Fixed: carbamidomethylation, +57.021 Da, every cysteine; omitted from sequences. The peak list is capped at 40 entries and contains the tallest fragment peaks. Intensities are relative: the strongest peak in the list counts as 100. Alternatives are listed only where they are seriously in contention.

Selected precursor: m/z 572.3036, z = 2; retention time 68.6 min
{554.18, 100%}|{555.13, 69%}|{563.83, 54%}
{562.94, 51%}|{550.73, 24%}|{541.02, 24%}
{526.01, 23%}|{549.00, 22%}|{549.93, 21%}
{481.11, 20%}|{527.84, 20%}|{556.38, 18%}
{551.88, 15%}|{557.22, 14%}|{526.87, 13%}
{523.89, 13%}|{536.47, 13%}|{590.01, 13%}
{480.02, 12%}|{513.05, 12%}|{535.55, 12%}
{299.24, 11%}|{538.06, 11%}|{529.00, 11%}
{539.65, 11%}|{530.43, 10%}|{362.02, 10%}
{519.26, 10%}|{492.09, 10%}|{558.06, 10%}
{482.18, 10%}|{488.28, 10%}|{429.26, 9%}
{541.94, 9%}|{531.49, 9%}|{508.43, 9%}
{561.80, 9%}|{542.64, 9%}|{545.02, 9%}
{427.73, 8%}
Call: unknown

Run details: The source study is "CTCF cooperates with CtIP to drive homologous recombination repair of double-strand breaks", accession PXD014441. Derived from Homo sapiens. The sample: strain: HEK293T; material: cells; genotype: transient expression of SFB-tagged CTCF; treatment: untreated; dose: 0 Gy; extract: SFB tandem affinity pull-down (streptavidin, S-protein), in-gel trypsin digest. Enzyme used for proteolysis: trypsin. Mass spectrometer: Orbitrap Fusion Lumos. Fragmentation method: CID. The fragment scans are low resolution (about ±0.5 m/z).